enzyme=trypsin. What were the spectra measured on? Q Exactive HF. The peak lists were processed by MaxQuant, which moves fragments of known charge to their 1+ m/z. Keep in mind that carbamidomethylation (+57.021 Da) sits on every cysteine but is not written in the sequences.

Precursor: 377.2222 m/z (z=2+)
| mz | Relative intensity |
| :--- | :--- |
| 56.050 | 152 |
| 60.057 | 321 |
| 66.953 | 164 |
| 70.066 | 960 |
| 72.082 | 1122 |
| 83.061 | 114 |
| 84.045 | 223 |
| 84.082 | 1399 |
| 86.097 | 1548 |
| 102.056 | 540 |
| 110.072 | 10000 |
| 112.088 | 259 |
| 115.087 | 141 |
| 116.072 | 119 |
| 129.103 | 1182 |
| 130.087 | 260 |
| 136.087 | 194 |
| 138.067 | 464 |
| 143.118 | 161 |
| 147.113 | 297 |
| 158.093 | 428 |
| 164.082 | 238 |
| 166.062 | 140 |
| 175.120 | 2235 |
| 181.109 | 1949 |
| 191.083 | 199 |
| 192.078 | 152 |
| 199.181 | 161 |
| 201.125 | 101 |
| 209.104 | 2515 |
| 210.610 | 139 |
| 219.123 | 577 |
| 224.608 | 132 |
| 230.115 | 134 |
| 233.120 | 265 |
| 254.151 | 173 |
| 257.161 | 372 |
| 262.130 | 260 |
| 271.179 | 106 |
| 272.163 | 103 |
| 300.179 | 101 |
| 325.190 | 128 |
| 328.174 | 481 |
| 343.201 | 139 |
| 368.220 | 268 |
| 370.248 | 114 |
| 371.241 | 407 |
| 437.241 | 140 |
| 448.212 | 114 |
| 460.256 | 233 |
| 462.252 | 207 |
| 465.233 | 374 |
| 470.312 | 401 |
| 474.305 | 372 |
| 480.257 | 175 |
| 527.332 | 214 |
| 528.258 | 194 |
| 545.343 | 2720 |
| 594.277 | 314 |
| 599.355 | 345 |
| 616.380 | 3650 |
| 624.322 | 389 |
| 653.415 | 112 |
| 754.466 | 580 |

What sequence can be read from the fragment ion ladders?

The 2+ precursor at m/z 377.2222 corresponds to a neutral mass of 752.430 Da.

The y ions, taken from the C-terminus, build up from water plus a proton (19.018):
y1 175.120: +156.102 = R
y 474.305: +299.185 = an unresolved gap
y 545.343: +71.038 = A
y 616.380: +71.037 = A
The whole peptide (MH+) lies 137.06 above the last y ion, matching H

With a proton (1.007) as the starting point, the b ladder from the N-terminus reads:
b2 209.104: +208.097 = maybe A + H; order not shown
b 480.257: +271.153 = an unresolved gap
(MH+ - H2O) less the final b ion: 255.17 = maybe R + V; order not shown

Joining the ladders at b 480.257 and y 474.305: 200.12 = maybe L/I + S, or T + V; order not shown
Joining the ladders at b 480.257 and y 175.120: 99.07 = V

What the steps support is HAA<200.12>VR; they leave the rest open.

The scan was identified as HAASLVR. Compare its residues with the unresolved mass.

The gap of 200.12 is SL, calculated 200.116.
The peptide's calculated mass is 752.429 Da.

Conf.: 0.99
Peaks accounted for: [(175.120, "y1"), (474.305, "y4"), (545.343, "y5"), (616.380, "y6"), (209.104, "b2"), (480.257, "b5"), (158.093, "y1-NH3"), (257.161, "y2-NH3"), (370.248, "y3-NH3"), (527.332, "y5-H2O"), (599.355, "y6-NH3"), (300.179, "y6-NH3(2+)"), (262.130, "b3-H2O"), (462.252, "b5-H2O"), (181.109, "a2"), (368.220, "parent-H2O(2+)"), (201.125, "int. SL"), (230.115, "int. AAS"), (254.151, "int. ASL-H2O"), (272.163, "int. ASL"), (343.201, "int. AASL"), (72.082, "V immonium"), (86.097, "L/I immonium"), (110.072, "H immonium"), (112.088, "R-NH3 immonium")]